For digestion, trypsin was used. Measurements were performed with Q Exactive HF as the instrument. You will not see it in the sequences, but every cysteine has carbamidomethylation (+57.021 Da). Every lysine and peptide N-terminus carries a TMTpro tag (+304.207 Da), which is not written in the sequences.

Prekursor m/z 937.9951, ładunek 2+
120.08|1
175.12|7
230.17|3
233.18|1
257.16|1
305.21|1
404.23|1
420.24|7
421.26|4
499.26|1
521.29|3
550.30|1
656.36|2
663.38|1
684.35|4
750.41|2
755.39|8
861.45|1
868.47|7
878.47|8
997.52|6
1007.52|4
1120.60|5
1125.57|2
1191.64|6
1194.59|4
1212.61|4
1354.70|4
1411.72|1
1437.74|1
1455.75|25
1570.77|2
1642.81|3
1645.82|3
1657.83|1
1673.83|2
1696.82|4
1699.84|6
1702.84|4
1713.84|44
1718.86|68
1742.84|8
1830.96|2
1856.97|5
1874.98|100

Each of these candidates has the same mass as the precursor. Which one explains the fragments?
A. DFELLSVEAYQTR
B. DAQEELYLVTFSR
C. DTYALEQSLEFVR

C; DTYALEQSLEFVR. Matched b and y ions stand at 4 for A, 3 for B and 19 for C.

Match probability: 0.99
Assigned peaks:
| m/z | ion |
|---|---|
| 120.08 | imm F |
| 175.12 | y1 |
| 257.16 | y2-NH3 |
| 305.21 | intact tag |
| 404.23 | y3-NH3 |
| 420.24 | b1 |
| 421.26 | y3 |
| 521.29 | b2 |
| 550.30 | y4 |
| 656.36 | a3 |
| 663.38 | y5 |
| 684.35 | b3 |
| 750.41 | y6 |
| 755.39 | b4 |
| 861.45 | y7-NH3 |
| 868.47 | b5 |
| 878.47 | y7 |
| 997.52 | b6 |
| 1007.52 | y8 |
| 1120.60 | y9 |
| 1125.57 | b7 |
| 1191.64 | y10 |
| 1194.59 | b8-H2O |
| 1212.61 | b8 |
| 1354.70 | y11 |
| 1437.74 | y12-H2O |
| 1455.75 | y12 |
| 1874.98 | parent |